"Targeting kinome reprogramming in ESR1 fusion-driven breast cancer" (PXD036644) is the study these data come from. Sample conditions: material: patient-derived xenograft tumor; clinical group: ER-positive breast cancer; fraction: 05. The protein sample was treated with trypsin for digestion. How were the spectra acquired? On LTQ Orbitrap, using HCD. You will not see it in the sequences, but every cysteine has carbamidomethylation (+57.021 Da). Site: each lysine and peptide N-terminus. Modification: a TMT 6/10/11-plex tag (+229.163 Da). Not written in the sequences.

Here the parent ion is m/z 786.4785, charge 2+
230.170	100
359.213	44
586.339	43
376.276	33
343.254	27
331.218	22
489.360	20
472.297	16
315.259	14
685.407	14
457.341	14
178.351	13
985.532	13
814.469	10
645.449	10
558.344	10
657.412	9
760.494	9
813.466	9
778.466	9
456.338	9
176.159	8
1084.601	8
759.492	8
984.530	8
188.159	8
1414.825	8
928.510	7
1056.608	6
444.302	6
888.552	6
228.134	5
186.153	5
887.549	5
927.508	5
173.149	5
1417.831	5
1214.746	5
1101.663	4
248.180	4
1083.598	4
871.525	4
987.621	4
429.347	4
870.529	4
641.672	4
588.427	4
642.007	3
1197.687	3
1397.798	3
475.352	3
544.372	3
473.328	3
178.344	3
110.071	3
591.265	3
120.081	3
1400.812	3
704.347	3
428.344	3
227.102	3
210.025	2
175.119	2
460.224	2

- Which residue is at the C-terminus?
  K (lysine).

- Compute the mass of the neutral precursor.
  1570.942 Da. Working: subtract the proton mass 1.00728 from the m/z, then multiply by 2.

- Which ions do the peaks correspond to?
  cleaved tag = 230.170, b1 = 359.213, b3 = 586.339, y1 = 376.276, a1 = 331.218, y2 = 489.360, b2 = 472.297, b4 = 685.407, y4 = 645.449, a3 = 558.344, a4 = 657.412, b5 = 813.466, y5 = 759.492, b7 = 984.530, a2 = 444.302, y6 iso1 = 888.552, int(LN) = 228.134, y6 = 887.549, b6 = 927.508, b8 = 1083.598, y6-17 = 870.529, y3 = 588.427

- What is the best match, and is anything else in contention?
  ELNVQNGVLK
P(correct): 99%

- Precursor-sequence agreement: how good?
  Computed m/z 786.4797, giving -1.5 ppm error.

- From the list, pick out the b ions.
  b1, b2, b3, b4, b5, b6, b7 and b8.

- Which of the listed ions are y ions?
  y1, y2, y3, y4, y5 and y6.